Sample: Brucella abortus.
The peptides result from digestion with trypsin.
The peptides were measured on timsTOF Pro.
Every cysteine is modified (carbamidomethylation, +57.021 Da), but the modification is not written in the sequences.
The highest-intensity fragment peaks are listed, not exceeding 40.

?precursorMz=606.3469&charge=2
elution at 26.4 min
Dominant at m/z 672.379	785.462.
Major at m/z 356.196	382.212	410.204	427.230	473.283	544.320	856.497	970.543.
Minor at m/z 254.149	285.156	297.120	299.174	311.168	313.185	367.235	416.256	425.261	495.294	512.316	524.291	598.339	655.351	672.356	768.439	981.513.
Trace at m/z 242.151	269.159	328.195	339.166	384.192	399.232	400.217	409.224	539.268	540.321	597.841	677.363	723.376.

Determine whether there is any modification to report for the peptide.
No.

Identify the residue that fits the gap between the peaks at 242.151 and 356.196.
Taking the difference yields 114.045, in agreement with asparagine (N), residue mass 114.043.

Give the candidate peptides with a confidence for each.
- AGLNAIQAGAVAR (very high, 99%)

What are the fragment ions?
672.379 y7, 785.462 y8, 544.320 y6, 856.497 y9, 970.543 y10, 427.230 b5, 473.283 y5, 410.204 b5-NH3, 356.196 b4, 655.351 y7-NH3, 285.156 int. GLN, 313.185 int. AIQ, 768.439 y8-NH3, 328.195 y3-NH3, 242.151 b3, 399.232 y4-NH3, 409.224 b5-H2O, 339.166 b4-NH3

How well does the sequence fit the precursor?
The calculated m/z comes out at 606.3464, for an error of +0.8 ppm.